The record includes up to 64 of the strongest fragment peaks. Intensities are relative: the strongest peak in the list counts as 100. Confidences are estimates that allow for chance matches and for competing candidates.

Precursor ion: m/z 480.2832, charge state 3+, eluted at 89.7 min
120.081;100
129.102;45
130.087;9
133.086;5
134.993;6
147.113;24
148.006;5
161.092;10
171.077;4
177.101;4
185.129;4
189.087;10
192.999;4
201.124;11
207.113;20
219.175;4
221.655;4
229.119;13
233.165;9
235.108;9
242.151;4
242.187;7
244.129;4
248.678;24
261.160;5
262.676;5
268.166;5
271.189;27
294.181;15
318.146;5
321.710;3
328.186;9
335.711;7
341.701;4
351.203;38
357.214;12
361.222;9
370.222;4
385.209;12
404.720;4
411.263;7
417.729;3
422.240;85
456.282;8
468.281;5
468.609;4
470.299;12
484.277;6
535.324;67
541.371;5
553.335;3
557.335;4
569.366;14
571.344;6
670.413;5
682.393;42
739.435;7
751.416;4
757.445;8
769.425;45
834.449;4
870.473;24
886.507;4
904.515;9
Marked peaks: 120.08 is Imm-F, 129.10 is y1-H2O, 130.09 is y1-NH3, 147.11 is y1, 161.09 is internal-TS-CO, 171.08 is internal-TS-H2O, 185.13 is internal-LA, 189.09 is internal-TS, 201.12 is internal-VT, 207.11 is internal-SF-CO, 229.12 is internal-DL, 233.17 is internal-FL-CO, 235.11 is internal-SF, 242.15 is internal-LAG, 242.19 is b2, 244.13 is internal-KD, 261.16 is internal-FL, 268.17 is y5 2+, 294.18 is y2, 328.19 is internal-DLV, 335.71 is b6 2+, 341.70 is y6 2+, 351.20 is y3, 357.21 is b3, 370.22 is b7-H2O 2+, 422.24 is y4, 456.28 is internal-KDLV, 470.30 is b4, 535.32 is y5, 541.37 is a5, 569.37 is b5, 670.41 is b6, 682.39 is y6, 739.44 is b7-H2O, 751.42 is y7-H2O, 757.45 is b7, 769.43 is y7, 870.47 is y8, 886.51 is b8-H2O, 904.52 is b8
ID: LKDLVTSFLAGFK (99%)
Modified residues: none | Elemental formula: C69H111N15O18 | Calculated monoisotopic mass: 1437.8232 Da | Error: +3.2 ppm | Matched intensity: 82% | Bond coverage: 11 of 12 | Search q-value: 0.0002

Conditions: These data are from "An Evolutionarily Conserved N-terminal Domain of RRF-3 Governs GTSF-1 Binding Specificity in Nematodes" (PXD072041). Organisms in this study: Caenorhabditis briggsae and Pristionchus pacificus. The digesting enzyme was trypsin. Peptides were fragmented with HCD and the spectra were recorded on Q Exactive Plus.